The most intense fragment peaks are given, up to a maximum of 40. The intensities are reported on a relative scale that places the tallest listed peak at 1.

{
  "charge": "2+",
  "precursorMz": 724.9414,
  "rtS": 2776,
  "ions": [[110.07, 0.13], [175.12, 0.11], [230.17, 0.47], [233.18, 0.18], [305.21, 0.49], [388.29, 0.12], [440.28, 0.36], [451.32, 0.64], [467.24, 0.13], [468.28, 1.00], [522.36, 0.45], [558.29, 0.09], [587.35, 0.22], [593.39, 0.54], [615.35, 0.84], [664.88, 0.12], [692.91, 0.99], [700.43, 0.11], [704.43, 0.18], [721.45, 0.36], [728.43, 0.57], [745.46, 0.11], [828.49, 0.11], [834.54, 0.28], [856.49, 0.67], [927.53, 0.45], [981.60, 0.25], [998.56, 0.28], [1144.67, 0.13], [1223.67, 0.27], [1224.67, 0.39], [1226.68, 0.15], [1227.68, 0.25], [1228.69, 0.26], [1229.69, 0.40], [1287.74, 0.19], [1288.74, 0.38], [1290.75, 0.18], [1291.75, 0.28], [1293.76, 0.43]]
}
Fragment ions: 451.32 [y1 +K(+304.21)]; 522.36 [y2 +A]; 593.39 [y3 +A]; 721.45 [y4 +Q]; 834.54 [y5 +L]; 981.60 [y6 +F]; 468.28 [b1 +(+304.21)-Y]; 615.35 [b2 +F]; 728.43 [b3 +L]; 856.49 [b4 +Q]; 927.53 [b5 +A]; 998.56 [b6 +A]; 704.43 [y4-NH3]; 440.28 [a1]; 587.35 [a2]; 700.43 [a3]; 828.49 [a4]; 305.21 [whole tag]
Candidates, best first:
1. (+304.21)-YFLQAAK(+304.21), probability 99%
Elemental formula: C57[13C]14H111N11[15N]4O16 | Calculated mass: 1447.8684 Da | Explained intensity: 58% | Bonds covered: 6 of 6 | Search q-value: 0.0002 | Taxon: Mus musculus | Neutral mass: 1447.868 Da | Residues whose order the peaks leave open: none

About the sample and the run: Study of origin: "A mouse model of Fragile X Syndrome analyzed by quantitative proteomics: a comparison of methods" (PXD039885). The origin of the sample is Mus musculus. Cryopulverized cerebellum lysed by sonication, DTT/CAA, SP3 cleanup and on-bead Trypsin/LysC digestion; TMTpro labeling and high pH reverse phase fractionation; EASY-nLC 1200, 50 cm EASY-Spray column, Orbitrap Eclipse with MS2, SPS-MS3 or RTS-MS3 acquisition. Enzyme: trypsin. The peptide ions were fragmented by HCD; the mass spectrometer was Orbitrap Eclipse.